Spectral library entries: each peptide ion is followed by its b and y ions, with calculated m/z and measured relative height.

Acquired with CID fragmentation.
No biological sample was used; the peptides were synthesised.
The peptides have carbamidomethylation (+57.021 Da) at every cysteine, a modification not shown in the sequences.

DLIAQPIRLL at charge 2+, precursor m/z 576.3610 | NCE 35
mz=611.424 int=100 (y5)
mz=810.520 int=45 (y7)
mz=342.202 int=35 (b3)
mz=541.298 int=35 (b5)
mz=739.482 int=30 (y6)
mz=413.239 int=25 (b4)
mz=510.814 int=25 (b9++)
mz=401.287 int=21 (y3)
mz=454.272 int=18 (b8++)
mz=229.118 int=17 (b2)
mz=462.305 int=15 (y8++)
mz=751.435 int=13 (b7)
mz=907.536 int=13 (b8)
mz=245.186 int=5 (y2)
mz=923.604 int=5 (y8)
mz=1020.620 int=3 (b9)
mz=370.245 int=2 (y6++)
mz=514.371 int=2 (y4)
mz=638.351 int=1 (b6)

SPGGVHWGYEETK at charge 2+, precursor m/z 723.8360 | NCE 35
mz=631.794 int=100 (y11++)
mz=1049.469 int=37 (y8)
mz=912.410 int=36 (y7)
mz=1199.512 int=21 (b11)
mz=603.283 int=18 (y10++)
mz=680.320 int=17 (y12++)
mz=525.238 int=15 (y8++)
mz=1205.559 int=11 (y10)
mz=248.160 int=10 (y2)
mz=535.262 int=9 (b6)
mz=1070.469 int=8 (b10)
mz=398.203 int=7 (b5)
mz=669.309 int=7 (y5)
mz=941.426 int=6 (b9)
mz=1300.559 int=6 (b12)
mz=650.783 int=5 (b12++)
mz=299.135 int=4 (b4)
mz=506.246 int=4 (y4)
mz=1148.537 int=4 (y9)
mz=1262.580 int=4 (y11)
mz=377.203 int=3 (y3)
mz=600.259 int=3 (b11++)
mz=726.330 int=3 (y6)
mz=778.363 int=2 (b8)
mz=574.772 int=1 (y9++)

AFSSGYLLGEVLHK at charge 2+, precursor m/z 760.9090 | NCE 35
mz=682.388 int=100 (y6)
mz=795.472 int=64 (y7)
mz=651.856 int=60 (y12++)
mz=908.556 int=52 (y8)
mz=1071.620 int=24 (y9)
mz=1128.641 int=22 (y10)
mz=608.340 int=20 (y11++)
mz=1374.705 int=20 (b13)
mz=496.324 int=19 (y4)
mz=726.346 int=17 (b7)
mz=625.367 int=15 (y5)
mz=839.430 int=15 (b8)
mz=1302.705 int=14 (y12)
mz=725.390 int=13 (y13++)
mz=613.262 int=11 (b6)
mz=1215.673 int=11 (y11)
mz=397.256 int=10 (y3)
mz=1124.562 int=10 (b11)
mz=1025.494 int=8 (b10)
mz=1237.646 int=8 (b12)
mz=284.172 int=7 (y2)
mz=564.824 int=6 (y10++)
mz=536.313 int=5 (y9++)
mz=896.451 int=5 (b9)
mz=687.856 int=4 (b13++)
mz=450.198 int=3 (b5)
mz=306.145 int=2 (b3)
mz=393.177 int=2 (b4)
mz=454.782 int=2 (y8++)
mz=219.113 int=1 (b2)
mz=398.240 int=1 (y7++)

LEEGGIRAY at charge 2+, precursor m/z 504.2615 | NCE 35
mz=765.389 int=100 (y7)
mz=243.134 int=52 (b2)
mz=636.346 int=38 (y6)
mz=486.219 int=20 (b5)
mz=409.219 int=18 (y3)
mz=413.725 int=15 (b8++)
mz=182.081 int=13 (y1)
mz=372.177 int=13 (b3)
mz=826.442 int=11 (b8)
mz=447.719 int=10 (y8++)
mz=579.325 int=9 (y5)
mz=755.405 int=8 (b7)
mz=253.118 int=7 (y2)
mz=429.198 int=7 (b4)
mz=599.304 int=6 (b6)
mz=522.303 int=5 (y4)
mz=894.432 int=5 (y8)
mz=383.198 int=4 (y7++)
mz=378.206 int=2 (b7++)

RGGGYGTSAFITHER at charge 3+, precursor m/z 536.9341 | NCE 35
mz=655.352 int=100 (y5)
mz=807.374 int=83 (b9)
mz=802.421 int=66 (y6)
mz=542.268 int=56 (y4)
mz=717.842 int=53 (b14++)
mz=441.220 int=47 (y3)
mz=954.443 int=47 (b10)
mz=401.714 int=40 (y6++)
mz=531.272 int=38 (y9++)
mz=480.749 int=24 (y8++)
mz=736.337 int=23 (b8)
mz=649.305 int=22 (b7)
mz=304.162 int=19 (y2)
mz=437.233 int=19 (y7++)
mz=328.173 int=18 (b4)
mz=548.258 int=16 (b6)
mz=271.638 int=15 (y4++)
mz=873.458 int=14 (y7)
mz=584.791 int=13 (b12++)
mz=175.119 int=11 (y1)
mz=491.236 int=11 (b5)
mz=653.320 int=10 (b13++)
mz=477.725 int=9 (b10++)
mz=726.847 int=9 (y14++)
mz=221.114 int=7 (y3++)
mz=1067.527 int=7 (b11)
mz=960.490 int=6 (y8)
mz=368.672 int=5 (b8++)
mz=404.191 int=5 (b9++)
mz=325.156 int=4 (b7++)
mz=1168.575 int=4 (b12)
mz=274.632 int=2 (b6++)
mz=559.783 int=2 (y10++)

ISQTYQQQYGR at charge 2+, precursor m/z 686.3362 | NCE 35
mz=651.321 int=100 (y5)
mz=779.379 int=98 (y6)
mz=395.204 int=94 (y3)
mz=523.262 int=84 (y4)
mz=942.443 int=58 (y7)
mz=593.293 int=44 (b5)
mz=232.140 int=39 (y2)
mz=1043.490 int=33 (y8)
mz=430.230 int=25 (b4)
mz=586.278 int=20 (y9++)
mz=849.410 int=19 (b7)
mz=629.794 int=17 (y10++)
mz=1140.532 int=16 (b9)
mz=329.182 int=14 (b3)
mz=721.352 int=14 (b6)
mz=977.469 int=14 (b8)
mz=522.249 int=8 (y8++)
mz=471.725 int=5 (y7++)
mz=1197.553 int=5 (b10)
mz=1171.549 int=3 (y9)
mz=201.123 int=2 (b2)

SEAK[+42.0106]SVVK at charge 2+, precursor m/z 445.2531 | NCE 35
mz=673.424 int=100 (y6)
mz=217.082 int=36 (b2)
mz=602.387 int=17 (y5)
mz=432.282 int=13 (y4)
mz=288.119 int=10 (b3)
mz=337.216 int=7 (y6++)
mz=743.393 int=7 (b7)
mz=147.113 int=6 (y1)
mz=401.737 int=6 (y7++)
mz=246.181 int=5 (y2)
mz=458.225 int=4 (b4)
mz=644.325 int=4 (b6)
mz=216.644 int=2 (y4++)
mz=345.250 int=2 (y3)

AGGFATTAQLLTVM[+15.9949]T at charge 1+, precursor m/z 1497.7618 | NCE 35
mz=1231.668 int=100 (b13)
mz=1031.552 int=83 (b11)
mz=1378.703 int=66 (b14)
mz=918.468 int=45 (b10)
mz=1132.600 int=38 (b12)
mz=805.384 int=14 (b9)
mz=821.444 int=10 (y7)
mz=677.325 int=7 (b8)
mz=1094.576 int=7 (y10)
mz=892.481 int=3 (y8)

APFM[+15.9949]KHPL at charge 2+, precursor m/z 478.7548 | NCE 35
mz=443.236 int=100 (y7++)
mz=229.155 int=98 (y2)
mz=394.710 int=68 (y6++)
mz=413.207 int=57 (b7++)
mz=591.296 int=21 (b5)
mz=788.412 int=20 (y6)
mz=641.344 int=11 (y5)
mz=366.214 int=10 (y3)
mz=728.355 int=8 (b6)
mz=463.201 int=7 (b4)
mz=169.097 int=6 (b2)
mz=494.309 int=5 (y4)
mz=247.658 int=4 (y4++)
mz=316.166 int=4 (b3)
mz=364.681 int=3 (b6++)
mz=825.408 int=2 (b7)
mz=885.465 int=2 (y7)
mz=296.152 int=1 (b5++)